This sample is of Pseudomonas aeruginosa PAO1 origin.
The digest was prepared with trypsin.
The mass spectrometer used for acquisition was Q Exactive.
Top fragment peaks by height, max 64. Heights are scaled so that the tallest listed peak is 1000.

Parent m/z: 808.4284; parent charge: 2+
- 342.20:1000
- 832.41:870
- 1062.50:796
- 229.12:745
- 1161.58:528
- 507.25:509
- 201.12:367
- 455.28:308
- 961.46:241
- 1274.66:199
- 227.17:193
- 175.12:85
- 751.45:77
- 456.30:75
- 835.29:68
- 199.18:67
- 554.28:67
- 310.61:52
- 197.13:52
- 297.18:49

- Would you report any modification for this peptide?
  No, there is none to report.

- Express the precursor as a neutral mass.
  From (m/z − 1.00728) × 2 we get 1614.842 Da.

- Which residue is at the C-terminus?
  It is arginine (R).

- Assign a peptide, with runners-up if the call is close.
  {"DILLVTEPLDGTSSR": 0.99}

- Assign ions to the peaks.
  y1 at 175.12, y5 at 507.25, y8 at 832.41, y9 at 961.46, y10 at 1062.50, y11 at 1161.58, y12 at 1274.66, b2 at 229.12, b3 at 342.20, b4 at 455.28, a2 at 201.12, internal IL-CO at 199.18, internal IL at 227.17

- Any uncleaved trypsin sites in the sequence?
  No missed cleavages.

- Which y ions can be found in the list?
  y1, y5, y8, y9, y10, y11 and y12.

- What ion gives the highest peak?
  The peak at m/z 342.20 is b3: the first 3 residues (DIL), charge 1+.

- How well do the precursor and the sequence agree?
  The computed m/z is 808.4305; the error is therefore -2.6 ppm.